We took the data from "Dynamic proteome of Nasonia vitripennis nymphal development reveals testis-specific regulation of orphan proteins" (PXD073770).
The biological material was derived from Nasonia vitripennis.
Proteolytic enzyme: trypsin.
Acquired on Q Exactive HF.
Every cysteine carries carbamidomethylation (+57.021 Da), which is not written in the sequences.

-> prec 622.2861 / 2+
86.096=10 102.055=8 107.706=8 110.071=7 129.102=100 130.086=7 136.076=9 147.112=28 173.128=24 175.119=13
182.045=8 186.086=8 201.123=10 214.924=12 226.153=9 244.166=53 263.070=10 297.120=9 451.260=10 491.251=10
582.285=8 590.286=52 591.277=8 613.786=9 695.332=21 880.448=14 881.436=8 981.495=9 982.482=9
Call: DM(ox)TGKEDLYR
Confidence in the match: very high
Theoretical neutral mass: 1242.5551 Da
Error: +2.1 ppm
Share of listed intensity explained: 34%
Bond coverage: 5 of 9
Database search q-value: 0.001
Protein match: Coatomer subunit gamma (A0A7M7PXV6)
Residues: 111-120
Species: Nasonia vitripennis
Measured neutral mass: 1242.558 Da
Assigned peaks:
m/z 86.096: imm(L/I)
m/z 102.055: imm(E)
m/z 136.076: imm(Y)
m/z 175.119: y1
m/z 263.070: b2
m/z 451.260: y3
m/z 491.251: y8^2
m/z 590.286: precursor-CH4SO^2
m/z 695.332: y5
m/z 880.448: y7
m/z 981.495: y8